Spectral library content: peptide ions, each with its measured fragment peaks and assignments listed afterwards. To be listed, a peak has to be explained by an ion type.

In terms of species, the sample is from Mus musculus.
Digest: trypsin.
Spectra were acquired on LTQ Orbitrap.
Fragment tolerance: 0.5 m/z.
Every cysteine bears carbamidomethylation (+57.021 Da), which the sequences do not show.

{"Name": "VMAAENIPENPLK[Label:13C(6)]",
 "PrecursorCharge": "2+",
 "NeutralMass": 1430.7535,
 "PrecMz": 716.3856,
 "x": [703.34, 704.54, 565.89, 930.49, 601.32, 1201.59, 302.15, 598.32, 729.27, 1069.41, 606.37, 816.47],
 "rel": [100, 18, 14, 13, 13, 10, 10, 7, 7, 6, 6, 6],
 "annotation": ["y6", "y6 M+1", "y10^2", "y8", "y11^2", "y11", "b3", "b6-18", "b7", "b10", "y5", "y7"]}
Estimated probability: 99%

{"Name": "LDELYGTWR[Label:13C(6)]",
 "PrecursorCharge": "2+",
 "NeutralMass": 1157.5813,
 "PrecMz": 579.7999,
 "x": [688.22, 525.30, 570.82, 930.25, 634.10, 471.16, 801.45, 367.30, 358.11, 468.21, 453.14, 670.25, 774.34, 228.98, 691.41, 960.39],
 "rel": [100, 74, 41, 31, 24, 21, 19, 11, 9, 7, 6, 5, 4, 4, 3, 3],
 "annotation": ["y5", "y4", "parent-18^2", "y7", "b5", "b4", "y6", "y2", "b3", "y3", "b4-18", "y5-18", "b7-18", "b2", "b6", "b8-18"]}
Estimated probability: 99%

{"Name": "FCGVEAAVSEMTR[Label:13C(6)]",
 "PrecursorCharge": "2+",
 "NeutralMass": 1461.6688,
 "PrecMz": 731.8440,
 "x": [629.19, 1155.57, 999.42, 870.48, 834.30, 799.33, 542.36, 413.30, 464.11, 722.87, 816.35, 436.01, 308.15, 365.17, 921.31, 593.25, 664.18, 981.34, 835.37, 710.30, 1098.66, 1137.41],
 "rel": [100, 81, 76, 38, 37, 36, 19, 17, 16, 15, 13, 12, 12, 11, 10, 8, 6, 6, 6, 6, 5, 5],
 "annotation": ["y5", "y11", "y9", "y8", "b8", "y7", "y4", "y3", "b4", "parent-18^2", "b8-18", "y8^2 or a4", "b2", "b3", "b9", "b5", "b6", "y9-18", "b8 M+1", "y6-18", "y10", "y11-18"]}
Estimated probability: 99%

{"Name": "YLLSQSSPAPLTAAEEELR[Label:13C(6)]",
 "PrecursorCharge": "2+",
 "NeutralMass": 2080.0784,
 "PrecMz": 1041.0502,
 "x": [1302.58, 1303.70, 1134.54, 1389.73, 1135.52, 924.50, 1476.64, 1390.65, 1477.61, 846.42, 752.41, 761.18, 929.35, 779.49, 823.38, 681.46, 1604.79, 947.34, 1020.40, 1139.43, 762.43, 824.39, 1205.63, 948.51, 552.38, 1157.73, 930.21, 1329.58, 1019.61, 1284.54, 1882.80, 753.33, 605.40, 1158.85, 1241.61],
 "rel": [100, 45, 41, 31, 21, 21, 19, 18, 16, 12, 11, 10, 10, 9, 9, 8, 7, 6, 6, 5, 5, 5, 4, 4, 4, 4, 3, 3, 3, 3, 3, 3, 3, 3, 3],
 "annotation": ["y12", "y12 M+1", "y10", "y13", "y10 M+1", "y8", "y14", "y13 M+1", "y14 M+1", "y16^2", "y6", "b7-18", "b9-18", "b7", "y7", "y5", "y15", "b9", "y9-17", "b11-18", "b7-17", "y7 M+1", "y11", "b9 M+1", "y4", "b11", "b9-18 M+1", "b13", "y9-18", "y12-18", "b18-18", "y6 M+1", "b5", "b11 M+1", "b12-17"]}
Estimated probability: 99%

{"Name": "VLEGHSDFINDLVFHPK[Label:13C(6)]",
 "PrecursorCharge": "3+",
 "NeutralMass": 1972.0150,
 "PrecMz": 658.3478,
 "x": [614.25, 633.33, 534.44, 885.26, 998.49, 556.76, 862.33],
 "rel": [100, 37, 21, 17, 17, 12, 9],
 "annotation": ["b11^2", "y5", "y4", "b8", "b9", "b10^2", "b15^2"]}
Estimated probability: 99%

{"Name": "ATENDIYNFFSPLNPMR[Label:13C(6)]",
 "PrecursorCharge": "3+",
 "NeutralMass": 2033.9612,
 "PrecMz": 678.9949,
 "x": [820.27, 733.22, 651.78, 1068.25, 921.14, 821.30, 967.42, 534.68, 813.97, 779.23, 409.20],
 "rel": [100, 73, 59, 33, 27, 22, 21, 21, 19, 18, 18],
 "annotation": ["y7", "y6", "b11^2", "b9", "b8", "y7 M+1", "y8", "b9^2", "b14^2", "a7", "y3"]}
Estimated probability: 99%